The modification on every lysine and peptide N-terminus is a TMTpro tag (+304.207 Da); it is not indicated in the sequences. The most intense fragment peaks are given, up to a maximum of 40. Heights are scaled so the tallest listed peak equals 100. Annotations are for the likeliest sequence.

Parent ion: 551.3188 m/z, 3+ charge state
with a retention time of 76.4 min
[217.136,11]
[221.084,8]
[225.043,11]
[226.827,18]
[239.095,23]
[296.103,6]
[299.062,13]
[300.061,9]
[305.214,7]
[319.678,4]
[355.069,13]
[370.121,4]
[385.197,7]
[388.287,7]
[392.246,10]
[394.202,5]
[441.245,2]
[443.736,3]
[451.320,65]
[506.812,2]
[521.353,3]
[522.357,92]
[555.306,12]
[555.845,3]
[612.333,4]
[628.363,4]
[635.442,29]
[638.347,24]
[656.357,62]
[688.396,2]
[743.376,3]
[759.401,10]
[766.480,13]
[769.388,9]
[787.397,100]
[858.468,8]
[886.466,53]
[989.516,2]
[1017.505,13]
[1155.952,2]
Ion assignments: 451.320: y1 +K, 522.357: y2 +A, 635.442: y3 +L, 766.480: y4 +M, 392.246: b1 +S, 555.306: b2 +Y, 656.357: b3 +T, 787.397: b4 +M, 886.466: b5 +V, 1017.505: b6 +M, 638.347: b3-H2O, 769.388: b4-H2O, 628.363: a3, 759.401: a4, 858.468: a5, 989.516: a6, 305.214: whole tag
Likeliest peptide: SYTMVMLAK
ID confidence: high, 99%
Modified residues: only the fixed ones; Formula: C62[13C]14H128N12[15N]4O19S2; Precursor error: +0.7 ppm; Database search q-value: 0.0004; From protein: Type I restriction enzyme endonuclease subunit (hsdR, Q6MH63); Location: 348-356; Organism: Bdellovibrio bacteriovorus; Stretches of unproven order: none

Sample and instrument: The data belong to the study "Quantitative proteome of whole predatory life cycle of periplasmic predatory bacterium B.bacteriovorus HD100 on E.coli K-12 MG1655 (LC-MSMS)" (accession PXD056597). Species sampled: Bdellovibrio bacteriovorus HD100. Sample details: strain: HD100 and K-12 MG1655; material: cell pellet; genotype: wild type; medium: Ca/HEPES buffer. The enzyme used for digestion was trypsin. Analysis was carried out on Orbitrap Fusion Lumos.